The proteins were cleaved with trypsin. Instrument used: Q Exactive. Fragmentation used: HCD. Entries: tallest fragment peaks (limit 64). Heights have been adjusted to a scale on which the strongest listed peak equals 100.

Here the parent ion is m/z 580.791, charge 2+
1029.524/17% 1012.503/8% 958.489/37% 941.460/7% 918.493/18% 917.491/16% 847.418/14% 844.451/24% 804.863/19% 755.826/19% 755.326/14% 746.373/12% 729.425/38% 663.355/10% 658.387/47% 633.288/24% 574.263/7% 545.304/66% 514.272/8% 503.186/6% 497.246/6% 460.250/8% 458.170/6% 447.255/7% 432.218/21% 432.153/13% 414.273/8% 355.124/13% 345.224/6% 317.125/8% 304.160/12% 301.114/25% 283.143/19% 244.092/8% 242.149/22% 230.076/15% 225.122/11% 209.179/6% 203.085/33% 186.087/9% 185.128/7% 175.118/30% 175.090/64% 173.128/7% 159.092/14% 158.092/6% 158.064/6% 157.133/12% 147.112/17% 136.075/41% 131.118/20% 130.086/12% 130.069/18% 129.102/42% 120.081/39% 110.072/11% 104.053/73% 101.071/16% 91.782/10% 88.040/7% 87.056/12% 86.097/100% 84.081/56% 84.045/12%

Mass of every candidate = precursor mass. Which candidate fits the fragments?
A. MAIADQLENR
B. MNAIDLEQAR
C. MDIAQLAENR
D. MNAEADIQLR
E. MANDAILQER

Option: E; peptide: MANDAILQER. Matches (b and y ions) = 4 for A, 4 for B, 2 for C, 4 for D and 13 for E.

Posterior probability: 99%
What each peak is: 86.097 is imm(L/I) | 104.053 is imm(M) | 545.304 is y4 | 175.090 is a2 | 658.387 is y5 | 729.425 is y6 | 958.489 is y8 | 203.085 is b2 | 175.118 is y1 | 301.114 is internal AND | 844.451 is y7 | 242.149 is internal LQ | 432.218 is y3 | 1029.524 is y9 | 101.071 is imm(Q) | 230.076 is internal ND | 432.153 is b4 | 304.160 is y2 | 84.045 is imm(E-H2O) | 87.056 is imm(N) | 157.133 is internal AI-CO | 186.087 is internal AN | 317.125 is b3 | 1012.503 is y9-NH3 | 941.460 is y8-NH3 | 88.040 is imm(D) | 185.128 is internal AI | 503.186 is b5 | 158.092 is y1-NH3